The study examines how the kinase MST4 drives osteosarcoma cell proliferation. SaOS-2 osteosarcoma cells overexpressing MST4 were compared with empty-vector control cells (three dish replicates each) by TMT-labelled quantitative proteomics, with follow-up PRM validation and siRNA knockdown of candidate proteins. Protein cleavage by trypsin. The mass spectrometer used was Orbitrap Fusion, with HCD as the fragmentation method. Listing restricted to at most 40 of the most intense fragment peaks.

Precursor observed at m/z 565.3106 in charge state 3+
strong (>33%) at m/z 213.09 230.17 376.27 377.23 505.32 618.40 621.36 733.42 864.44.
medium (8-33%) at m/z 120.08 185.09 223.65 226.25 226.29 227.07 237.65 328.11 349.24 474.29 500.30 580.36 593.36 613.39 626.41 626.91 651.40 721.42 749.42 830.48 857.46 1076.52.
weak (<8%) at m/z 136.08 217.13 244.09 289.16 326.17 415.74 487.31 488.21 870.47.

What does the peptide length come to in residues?
Its length is 10 residues.

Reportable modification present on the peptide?
Yes. To report: a TMT 6/10/11-plex tag on the N-terminus and a TMT 6/10/11-plex tag on K10.

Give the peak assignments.
377.23: b1+
376.27: y1+
230.17: whole tag
505.32: y2+
213.09: int. DP
618.40: y3+
733.42: y4+
621.36: b3+
864.44: b5+
120.08: immonium F
830.48: y5+
185.09: int. DP-CO
349.24: a1+
593.36: a3+
328.11: int. DPD
749.42: b4+
474.29: b2+
1076.52: b7+
721.42: a4+
415.74: y5++
488.21: int. PFQD
487.31: y2-H2O+
244.09: int. QD
326.17: int. PDL

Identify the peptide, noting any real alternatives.
(tmt)-FPFQDPDLEK(tmt)
Certainty: firm, 99%

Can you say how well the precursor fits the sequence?
m/z calculated: 565.3116. Resulting error: -1.7 ppm.